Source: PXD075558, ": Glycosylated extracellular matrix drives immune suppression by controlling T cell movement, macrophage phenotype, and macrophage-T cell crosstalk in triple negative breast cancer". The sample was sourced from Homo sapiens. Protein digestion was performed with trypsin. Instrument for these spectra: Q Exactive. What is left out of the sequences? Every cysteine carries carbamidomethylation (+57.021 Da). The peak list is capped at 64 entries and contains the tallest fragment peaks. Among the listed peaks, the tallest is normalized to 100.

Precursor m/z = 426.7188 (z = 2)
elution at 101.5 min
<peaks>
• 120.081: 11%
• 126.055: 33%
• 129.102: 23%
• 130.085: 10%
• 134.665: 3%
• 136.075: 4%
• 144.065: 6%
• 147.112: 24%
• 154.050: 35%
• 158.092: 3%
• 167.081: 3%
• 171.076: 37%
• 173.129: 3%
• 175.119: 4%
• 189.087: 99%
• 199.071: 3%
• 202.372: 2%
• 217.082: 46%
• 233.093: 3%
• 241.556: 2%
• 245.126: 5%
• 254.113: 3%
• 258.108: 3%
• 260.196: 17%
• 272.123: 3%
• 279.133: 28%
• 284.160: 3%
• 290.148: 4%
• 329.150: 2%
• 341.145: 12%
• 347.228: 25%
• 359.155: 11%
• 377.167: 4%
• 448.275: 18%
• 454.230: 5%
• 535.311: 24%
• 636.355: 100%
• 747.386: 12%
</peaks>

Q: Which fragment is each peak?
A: y1 +K (147.11); y2 +L (260.20); y3 +S (347.23); y4 +T (448.28); y5 +S (535.31); y6 +T (636.36); b2 +SE (217.08); y1-H2O (129.10); y1-NH3 (130.09); y7-H2O (747.39); b2-H2O (199.07); a2 (189.09); int. TSTS (377.17)

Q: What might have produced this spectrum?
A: SETSTSLK (firm)